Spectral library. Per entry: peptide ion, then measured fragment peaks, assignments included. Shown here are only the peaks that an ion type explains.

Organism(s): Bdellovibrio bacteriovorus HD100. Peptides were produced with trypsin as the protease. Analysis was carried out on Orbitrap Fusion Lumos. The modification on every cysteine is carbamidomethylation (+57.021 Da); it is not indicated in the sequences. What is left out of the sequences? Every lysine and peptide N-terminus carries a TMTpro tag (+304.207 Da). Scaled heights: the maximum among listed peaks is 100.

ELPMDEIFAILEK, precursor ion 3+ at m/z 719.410
1132.590 / 15 "b7"
1019.501 / 100 "b6"
890.459 / 17 "b5"
806.534 / 12 "y4"
775.433 / 19 "b4"
693.446 / 39 "y3"
580.362 / 50 "y2"
547.341 / 53 "b2"
473.171 / 13 "int. PMDE"
451.320 / 36 "y1"
434.257 / 13 "b1"
344.128 / 22 "int. PMD"
245.076 / 12 "int. DE"
120.081 / 14 "imm(F)"
How sure: 99%

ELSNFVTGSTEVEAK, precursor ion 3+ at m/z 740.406
1226.658 / 4 "y9 isotope"
1225.662 / 3 "y9"
1152.611 / 6 "b8"
1124.599 / 3 "y8"
1095.599 / 8 "b7"
994.550 / 43 "b6"
980.556 / 4 "y6"
966.553 / 6 "a6"
895.481 / 73 "b5"
879.507 / 13 "y5"
867.489 / 12 "a5"
861.503 / 12 "y5-H2O"
750.471 / 24 "y4"
748.414 / 100 "b4"
730.402 / 4 "b4-H2O"
651.397 / 66 "y3"
634.373 / 12 "b3"
633.384 / 11 "y3-H2O"
616.359 / 6 "b3-H2O"
547.341 / 18 "b2"
522.356 / 58 "y2"
451.319 / 56 "y1"
434.254 / 16 "b1"
431.250 / 3 "y5-H2O^2+"
305.213 / 7 "tag ion"
231.097 / 6 "int. TE"
229.117 / 3 "int. EV"
201.122 / 4 "int. LS"
120.080 / 29 "imm(F)"
How sure: 99%

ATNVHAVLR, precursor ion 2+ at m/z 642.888
997.576 / 19 "b7"
969.582 / 4 "a7"
909.525 / 32 "y8"
898.503 / 18 "b6"
892.493 / 4 "y8-NH3"
827.470 / 21 "b5"
808.475 / 13 "y7"
791.451 / 11 "y7-NH3"
694.435 / 12 "y6"
690.410 / 68 "b4"
662.416 / 14 "a4"
634.374 / 31 "p-NH3^2+"
633.885 / 13 "p-H2O^2+"
595.365 / 18 "y5"
591.343 / 39 "b3"
578.340 / 23 "y5-NH3"
555.833 / 11 "b8^2+"
499.290 / 49 "b7^2+"
458.307 / 16 "y4"
449.756 / 100 "b6^2+"
421.254 / 5 "int. HAVL"
414.238 / 94 "b5^2+"
387.271 / 8 "y3"
376.251 / 19 "b1"
370.244 / 4 "y3-NH3"
348.257 / 10 "a1"
308.171 / 9 "int. VHA"
305.213 / 8 "tag ion"
288.202 / 6 "y2"
271.176 / 8 "y2-NH3"
How sure: 99%

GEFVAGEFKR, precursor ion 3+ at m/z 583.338
1110.662 / 14 "y7"
1011.582 / 41 "y6"
994.525 / 19 "b7"
940.553 / 19 "y5"
865.471 / 12 "b6"
808.448 / 22 "b5"
737.410 / 53 "b4"
638.346 / 100 "b3"
629.865 / 17 "y8^2+ isotope"
629.368 / 15 "y8^2+"
590.391 / 12 "y2-NH3"
491.276 / 47 "b2"
470.778 / 16 "y5^2+"
463.283 / 14 "a2"
377.747 / 30 "y3^2+"
362.235 / 13 "b1"
305.214 / 24 "tag ion"
How sure: 99%